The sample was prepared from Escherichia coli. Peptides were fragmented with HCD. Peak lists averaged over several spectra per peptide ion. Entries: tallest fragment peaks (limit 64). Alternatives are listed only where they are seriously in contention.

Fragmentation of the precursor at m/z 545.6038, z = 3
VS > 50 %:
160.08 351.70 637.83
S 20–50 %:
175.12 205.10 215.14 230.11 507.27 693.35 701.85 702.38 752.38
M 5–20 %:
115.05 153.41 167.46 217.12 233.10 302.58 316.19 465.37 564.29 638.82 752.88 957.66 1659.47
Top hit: MTQFNPVDHPHRR [high, 99%]
Modifications: none
Theoretical neutral mass: 1633.7896 Da
Explained intensity: 70%
Cleavages seen: 7 of 12
Taxon: Escherichia coli
Identified fragments: 175.12 = y1, 205.10 = a2, 230.11 = int TQ, 233.10 = b2, 351.70 = y5++, 507.27 = y8++, 564.29 = y9++, 637.83 = y10++, 693.35 = y11-NH3++, 701.85 = y11++, 702.38 = y5, 752.38 = y12++, 752.88 = y12++ 13C